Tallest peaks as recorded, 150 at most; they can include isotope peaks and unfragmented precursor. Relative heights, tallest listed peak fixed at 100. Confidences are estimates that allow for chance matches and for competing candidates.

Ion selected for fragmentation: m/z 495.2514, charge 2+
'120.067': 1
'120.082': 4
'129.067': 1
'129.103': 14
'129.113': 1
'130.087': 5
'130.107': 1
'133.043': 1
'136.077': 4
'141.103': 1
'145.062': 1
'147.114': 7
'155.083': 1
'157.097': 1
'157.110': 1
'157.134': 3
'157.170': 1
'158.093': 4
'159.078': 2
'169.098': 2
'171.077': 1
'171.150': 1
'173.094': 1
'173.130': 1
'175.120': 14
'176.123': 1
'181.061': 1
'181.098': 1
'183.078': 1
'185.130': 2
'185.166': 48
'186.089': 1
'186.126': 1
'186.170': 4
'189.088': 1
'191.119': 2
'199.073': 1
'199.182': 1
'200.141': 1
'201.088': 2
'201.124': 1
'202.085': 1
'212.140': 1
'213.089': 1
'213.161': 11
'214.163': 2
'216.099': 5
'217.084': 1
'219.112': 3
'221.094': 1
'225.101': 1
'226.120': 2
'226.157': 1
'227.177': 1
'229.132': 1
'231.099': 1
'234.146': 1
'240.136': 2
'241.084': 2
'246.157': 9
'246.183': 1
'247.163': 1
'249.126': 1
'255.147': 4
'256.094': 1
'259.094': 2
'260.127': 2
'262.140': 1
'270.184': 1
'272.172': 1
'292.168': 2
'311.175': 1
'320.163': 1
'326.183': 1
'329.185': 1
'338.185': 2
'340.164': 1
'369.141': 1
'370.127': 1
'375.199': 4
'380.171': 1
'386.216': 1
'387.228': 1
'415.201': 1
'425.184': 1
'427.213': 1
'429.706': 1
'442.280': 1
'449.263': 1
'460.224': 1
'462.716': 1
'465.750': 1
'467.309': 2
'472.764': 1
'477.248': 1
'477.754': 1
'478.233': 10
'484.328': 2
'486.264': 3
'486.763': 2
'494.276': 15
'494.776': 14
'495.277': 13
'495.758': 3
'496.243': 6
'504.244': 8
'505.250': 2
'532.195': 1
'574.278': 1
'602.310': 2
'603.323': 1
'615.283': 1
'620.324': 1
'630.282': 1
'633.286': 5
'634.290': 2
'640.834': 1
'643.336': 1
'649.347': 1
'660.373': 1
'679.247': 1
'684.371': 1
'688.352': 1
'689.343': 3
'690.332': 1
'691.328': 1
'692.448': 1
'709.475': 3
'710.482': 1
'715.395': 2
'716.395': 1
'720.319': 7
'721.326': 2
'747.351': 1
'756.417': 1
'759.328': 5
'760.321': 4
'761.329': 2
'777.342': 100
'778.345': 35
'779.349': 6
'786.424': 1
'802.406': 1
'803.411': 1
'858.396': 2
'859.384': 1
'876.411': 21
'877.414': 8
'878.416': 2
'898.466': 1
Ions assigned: [(129.103, "int. VG-CO"), (129.113, "Imm-R"), (130.107, "int. VG-CO isotope"), (145.062, "int. GS"), (157.097, "int. VG"), (157.110, "y1-H2O"), (158.093, "y1-NH3"), (173.094, "int. EA-CO"), (175.120, "y1"), (176.123, "y1 isotope"), (183.078, "int. EA-H2O"), (185.166, "a2"), (186.170, "a2 isotope"), (189.088, "int. SE-CO"), (199.073, "int. SE-H2O"), (201.088, "int. EA"), (213.161, "b2"), (214.163, "b2 isotope"), (217.084, "int. SE"), (229.132, "y2-NH3"), (231.099, "int. EE-CO"), (241.084, "int. EE-H2O"), (246.157, "y2"), (247.163, "y2 isotope"), (259.094, "int. EE"), (270.184, "b3"), (375.199, "y3"), (380.171, "y7-H2O²⁺"), (429.706, "y8-H2O²⁺"), (504.244, "y4"), (505.250, "y4 isotope"), (615.283, "y5-H2O"), (633.286, "y5"), (634.290, "y5 isotope"), (720.319, "y6"), (721.326, "y6 isotope"), (759.328, "y7-H2O"), (760.321, "y7-NH3"), (761.329, "y7-NH3 isotope"), (777.342, "y7"), (778.345, "y7 isotope"), (779.349, "y7 2nd isotope"), (858.396, "y8-H2O"), (859.384, "y8-NH3"), (876.411, "y8"), (877.414, "y8 isotope"), (878.416, "y8 2nd isotope")]
Likeliest peptide: IVGSEEEAR (0.99)
Modified residues: none
Calculated monoisotopic mass: 988.4825 Da
Explained intensity: 65%
Bond coverage: 8 of 8
Neutral mass: 988.488 Da

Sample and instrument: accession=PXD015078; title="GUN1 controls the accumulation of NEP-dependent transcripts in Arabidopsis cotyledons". Source species: Arabidopsis thaliana. Sample details: strain: Col-0; genotype: wild type; material: seedlings (cotyledons); treatment: lincomycin; time: 6 days after sowing; extract: soluble protein fraction. Enzyme used for proteolysis: trypsin. The mass spectrometer was Q Exactive.